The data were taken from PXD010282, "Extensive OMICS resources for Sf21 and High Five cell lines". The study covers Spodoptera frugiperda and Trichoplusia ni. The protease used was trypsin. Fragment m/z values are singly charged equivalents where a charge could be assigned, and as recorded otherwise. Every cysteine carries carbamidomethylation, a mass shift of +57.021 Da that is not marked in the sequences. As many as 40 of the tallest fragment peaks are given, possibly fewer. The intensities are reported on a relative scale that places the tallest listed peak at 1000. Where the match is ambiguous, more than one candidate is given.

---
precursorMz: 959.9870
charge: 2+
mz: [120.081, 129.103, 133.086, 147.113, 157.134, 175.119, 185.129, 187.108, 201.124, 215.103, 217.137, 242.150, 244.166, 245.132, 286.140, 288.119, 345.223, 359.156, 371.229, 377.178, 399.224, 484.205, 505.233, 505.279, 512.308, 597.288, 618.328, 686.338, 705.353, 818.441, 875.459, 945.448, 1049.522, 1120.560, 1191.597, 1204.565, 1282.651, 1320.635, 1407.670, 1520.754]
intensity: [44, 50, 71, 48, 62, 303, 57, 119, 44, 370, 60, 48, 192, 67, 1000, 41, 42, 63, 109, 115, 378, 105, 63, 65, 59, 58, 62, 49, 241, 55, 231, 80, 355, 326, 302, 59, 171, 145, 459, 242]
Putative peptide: DVAIISEAASSGISLQSDR
Estimated probability: 0.99
Theoretical neutral mass: 1917.9643 Da | Matched intensity: 81% | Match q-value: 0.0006 | Residues the ladder does not order: D1-V2, S14-L15, S17-D18
What each peak is:
m/z 286.140: b3+
m/z 1407.670: y14+
m/z 399.224: b4+
m/z 215.103: b2+
m/z 1049.522: y10+
m/z 1120.560: y11+
m/z 175.119: y1+
m/z 1191.597: y12+
m/z 1520.754: y15+
m/z 705.353: y6+
m/z 875.459: y8+
m/z 1320.635: y13+
m/z 187.108: a2+
m/z 377.178: y3+
m/z 371.229: a4+
m/z 505.233: y4+
m/z 359.156: internal-SEAA
m/z 157.134: internal-AI-CO
m/z 512.308: b5+
m/z 185.129: internal-AI
m/z 818.441: y7+
m/z 242.150: internal-LQ
m/z 201.124: internal-IS
m/z 288.119: internal-SEA